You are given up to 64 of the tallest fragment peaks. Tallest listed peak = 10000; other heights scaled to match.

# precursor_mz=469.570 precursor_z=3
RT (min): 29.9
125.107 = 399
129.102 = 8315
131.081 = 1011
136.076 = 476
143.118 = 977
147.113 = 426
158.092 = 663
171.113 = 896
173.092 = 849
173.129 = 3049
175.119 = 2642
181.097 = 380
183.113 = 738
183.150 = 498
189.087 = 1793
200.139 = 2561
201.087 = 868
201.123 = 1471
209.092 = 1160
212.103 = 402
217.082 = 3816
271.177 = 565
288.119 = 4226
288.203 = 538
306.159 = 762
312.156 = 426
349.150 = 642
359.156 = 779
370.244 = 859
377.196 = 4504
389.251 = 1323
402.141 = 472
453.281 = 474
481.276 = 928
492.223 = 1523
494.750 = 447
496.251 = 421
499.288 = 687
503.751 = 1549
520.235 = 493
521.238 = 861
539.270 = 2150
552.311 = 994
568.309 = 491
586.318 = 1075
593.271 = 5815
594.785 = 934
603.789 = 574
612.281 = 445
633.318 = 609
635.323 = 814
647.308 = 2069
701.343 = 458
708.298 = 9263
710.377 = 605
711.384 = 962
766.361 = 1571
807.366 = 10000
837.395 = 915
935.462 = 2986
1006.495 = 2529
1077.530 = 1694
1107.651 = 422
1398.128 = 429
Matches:
- LSEAAKVN(+0.98)TDAMR	firm
Molecular formula: C57H99N17O22S
Intensity explained: 70%
Organism: Homo sapiens
Precursor neutral mass: 1405.688 Da
Residues whose order the peaks leave open: none
Fragment matches: 158.092 y1-NH3+, 173.092 internal EA-CO, 173.129 a2+, 175.119 y1+, 183.113 b2-H2O+, 189.087 internal SE-CO, 200.139 internal AK, 201.087 internal EA, 201.123 b2+, 217.082 internal SE, 271.177 internal AAK, 288.119 internal SEA, 306.159 y2+, 312.156 b3-H2O+, 359.156 internal SEAA, 370.244 internal AAKV, 377.196 y3+, 492.223 y4+, 494.750 y9-H2O++, 503.751 y9++, 539.270 y10++, 593.271 y5+, 594.785 y11-H2O++, 603.789 y11++, 647.308 y12++, 708.298 y6+, 807.366 y7+, 935.462 y8+, 1006.495 y9+, 1077.530 y10+

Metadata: Sampled organism(s): Homo sapiens. Sample conditions: clinical group: histologically normal; time: adult; material: spinal cord; extract: basic reversed-phase peptide fractionation; method: basic reversed-phase fractionation, LTQ Orbitrap Elite; fraction: 20. The protein sample was treated with trypsin for digestion. The technique used to fragment the peptides was HCD.